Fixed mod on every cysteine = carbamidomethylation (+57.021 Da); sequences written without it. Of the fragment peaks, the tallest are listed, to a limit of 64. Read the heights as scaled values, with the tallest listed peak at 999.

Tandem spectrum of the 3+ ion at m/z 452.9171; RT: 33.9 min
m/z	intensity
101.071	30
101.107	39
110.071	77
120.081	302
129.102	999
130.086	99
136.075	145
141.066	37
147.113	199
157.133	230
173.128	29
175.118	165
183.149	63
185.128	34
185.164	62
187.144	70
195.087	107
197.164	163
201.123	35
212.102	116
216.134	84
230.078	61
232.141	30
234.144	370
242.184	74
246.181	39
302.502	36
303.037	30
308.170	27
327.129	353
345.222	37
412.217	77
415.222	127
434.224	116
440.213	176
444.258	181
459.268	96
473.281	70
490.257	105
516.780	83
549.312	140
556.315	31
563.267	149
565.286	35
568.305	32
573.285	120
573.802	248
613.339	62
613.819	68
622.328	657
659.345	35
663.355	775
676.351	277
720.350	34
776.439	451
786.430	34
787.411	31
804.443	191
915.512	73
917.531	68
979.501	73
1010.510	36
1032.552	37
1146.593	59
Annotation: y1 +K (147.113); y2 +S (234.144); y4 +AE (434.224); y5 +E (563.267); y6 +I (676.351); y7 +K (804.443); y8 +I (917.531); y8^2 (459.268); y9 +D (1032.552); y9^2 (516.780); y10 +N (1146.593); y10^2 (573.802); y11^2 +P (622.328); y11^3 (415.222); b4 (440.213); y1-18 (129.102); y1-17 (130.086); y2-18 (216.134); y7-18 (786.430); y7-17 (787.411); y10-17^2 (565.286); y11-17^2 (613.819); a2 (183.149); a4 (412.217); int. PND (327.129); int. PNDIK (568.305); imm(K) (101.107)
Call: IPNDIKIEAESK [near certain]
Modifications: none
Theoretical neutral mass: 1355.7296 Da
Error: -0.1 ppm
Explained intensity: 54%
Bond coverage: 10 of 11
Precursor neutral mass: 1355.729 Da
Order not shown by the fragments: A9-E10

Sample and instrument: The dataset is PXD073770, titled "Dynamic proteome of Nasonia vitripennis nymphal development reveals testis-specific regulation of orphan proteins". The sample was obtained from Nasonia vitripennis. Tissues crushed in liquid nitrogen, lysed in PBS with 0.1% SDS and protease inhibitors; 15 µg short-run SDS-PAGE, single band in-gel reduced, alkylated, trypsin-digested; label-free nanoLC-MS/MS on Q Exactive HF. Enzyme used for proteolysis: trypsin. What were the spectra measured on? Q Exactive HF.